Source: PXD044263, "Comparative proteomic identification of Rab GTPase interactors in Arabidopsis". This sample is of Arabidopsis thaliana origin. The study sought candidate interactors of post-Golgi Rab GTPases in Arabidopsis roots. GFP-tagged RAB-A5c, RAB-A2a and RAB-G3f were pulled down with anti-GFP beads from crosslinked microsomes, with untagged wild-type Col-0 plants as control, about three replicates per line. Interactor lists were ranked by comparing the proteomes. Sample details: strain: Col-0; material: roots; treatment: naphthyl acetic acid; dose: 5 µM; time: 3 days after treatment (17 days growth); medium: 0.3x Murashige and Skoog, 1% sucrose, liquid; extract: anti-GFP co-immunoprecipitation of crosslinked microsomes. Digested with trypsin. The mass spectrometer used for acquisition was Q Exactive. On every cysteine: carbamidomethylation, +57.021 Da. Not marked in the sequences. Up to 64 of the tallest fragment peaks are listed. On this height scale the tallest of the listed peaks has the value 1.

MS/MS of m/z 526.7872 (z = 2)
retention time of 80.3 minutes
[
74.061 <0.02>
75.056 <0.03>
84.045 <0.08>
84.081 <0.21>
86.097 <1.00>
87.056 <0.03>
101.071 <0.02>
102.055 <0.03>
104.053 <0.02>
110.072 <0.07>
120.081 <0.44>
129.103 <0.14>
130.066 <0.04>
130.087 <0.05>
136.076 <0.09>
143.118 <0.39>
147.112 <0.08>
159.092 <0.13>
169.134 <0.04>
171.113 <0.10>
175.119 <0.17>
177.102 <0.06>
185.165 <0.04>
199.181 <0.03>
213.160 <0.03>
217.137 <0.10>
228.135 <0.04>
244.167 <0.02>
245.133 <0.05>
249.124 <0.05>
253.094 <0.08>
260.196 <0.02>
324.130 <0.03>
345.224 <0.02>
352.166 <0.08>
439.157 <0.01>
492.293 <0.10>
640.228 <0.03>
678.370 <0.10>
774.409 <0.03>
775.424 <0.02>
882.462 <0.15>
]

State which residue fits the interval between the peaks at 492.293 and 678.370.
The match is tryptophan (W): gap 186.077, residue mass 186.079.

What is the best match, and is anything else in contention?
GIGFWFGLR
Confidence: secure, 99%
Alternatives: none

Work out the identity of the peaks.
* 86.097 = Imm-L/I
* 120.081 = Imm-F
* 143.118 = a2
* 159.092 = Imm-W
* 171.113 = b2
* 175.119 = y1
* 228.135 = b3
* 345.224 = y3
* 492.293 = y4
* 678.370 = y5
* 882.462 = y7

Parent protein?
Lipid phosphate phosphatase gamma (LPPG, Q6NLA5), residues 117 to 125.

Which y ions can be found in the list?
y1, y3, y4, y5 and y7.

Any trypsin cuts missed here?
No missed cleavages.